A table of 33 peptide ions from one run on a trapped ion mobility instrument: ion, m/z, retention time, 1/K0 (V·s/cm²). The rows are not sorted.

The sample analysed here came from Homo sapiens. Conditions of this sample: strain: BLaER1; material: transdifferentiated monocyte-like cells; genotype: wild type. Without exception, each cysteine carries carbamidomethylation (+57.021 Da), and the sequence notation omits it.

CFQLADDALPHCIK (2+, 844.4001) RT 58.4 min; 1/K0 = 1.115
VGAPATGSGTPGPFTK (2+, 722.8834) RT 39.2 min; 1/K0 = 0.985
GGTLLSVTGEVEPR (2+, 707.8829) RT 56.4 min; 1/K0 = 0.996
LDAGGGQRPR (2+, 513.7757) RT 4.3 min; 1/K0 = 0.855
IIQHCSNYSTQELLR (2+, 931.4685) RT 33.9 min; 1/K0 = 1.130
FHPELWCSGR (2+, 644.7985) RT 38.6 min; 1/K0 = 0.929
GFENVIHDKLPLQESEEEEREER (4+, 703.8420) RT 52.5 min; 1/K0 = 0.944
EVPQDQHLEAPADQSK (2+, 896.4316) RT 17.0 min; 1/K0 = 1.067
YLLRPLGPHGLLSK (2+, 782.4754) RT 52.1 min; 1/K0 = 1.055
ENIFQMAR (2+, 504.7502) RT 48.0 min; 1/K0 = 0.847
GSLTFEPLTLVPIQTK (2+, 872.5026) RT 86.1 min; 1/K0 = 1.098
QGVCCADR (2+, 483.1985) RT 4.7 min; 1/K0 = 0.800
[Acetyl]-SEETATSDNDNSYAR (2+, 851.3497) RT 18.9 min; 1/K0 = 1.074
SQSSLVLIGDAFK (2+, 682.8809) RT 66.3 min; 1/K0 = 0.956
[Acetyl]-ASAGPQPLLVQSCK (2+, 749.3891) RT 39.0 min; 1/K0 = 1.017
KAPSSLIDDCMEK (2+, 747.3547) RT 28.9 min; 1/K0 = 1.025
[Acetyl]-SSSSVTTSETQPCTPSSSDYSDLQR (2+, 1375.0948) RT 43.7 min; 1/K0 = 1.301
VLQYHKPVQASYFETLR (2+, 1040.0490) RT 47.9 min; 1/K0 = 1.228
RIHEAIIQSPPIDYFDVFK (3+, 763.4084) RT 79.7 min; 1/K0 = 0.913
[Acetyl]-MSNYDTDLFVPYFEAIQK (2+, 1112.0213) RT 92.3 min; 1/K0 = 1.221
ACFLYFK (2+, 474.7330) RT 58.0 min; 1/K0 = 0.818
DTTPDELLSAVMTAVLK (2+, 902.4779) RT 95.4 min; 1/K0 = 1.125
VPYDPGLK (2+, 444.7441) RT 24.6 min; 1/K0 = 0.803
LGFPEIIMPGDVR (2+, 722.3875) RT 83.2 min; 1/K0 = 0.992
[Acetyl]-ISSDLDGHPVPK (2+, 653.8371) RT 32.5 min; 1/K0 = 0.940
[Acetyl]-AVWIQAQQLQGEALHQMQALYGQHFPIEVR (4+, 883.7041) RT 94.7 min; 1/K0 = 1.006
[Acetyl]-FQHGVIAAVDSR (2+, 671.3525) RT 48.6 min; 1/K0 = 0.941
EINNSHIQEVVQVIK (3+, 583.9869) RT 53.7 min; 1/K0 = 0.892
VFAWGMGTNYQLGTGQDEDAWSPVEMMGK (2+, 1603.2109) RT 89.2 min; 1/K0 = 1.464
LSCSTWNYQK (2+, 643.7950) RT 26.7 min; 1/K0 = 0.926
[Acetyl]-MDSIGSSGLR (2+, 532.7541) RT 53.1 min; 1/K0 = 0.890
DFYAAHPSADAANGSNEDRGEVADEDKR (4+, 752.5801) RT 24.0 min; 1/K0 = 0.976
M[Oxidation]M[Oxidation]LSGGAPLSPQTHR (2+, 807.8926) RT 19.0 min; 1/K0 = 1.025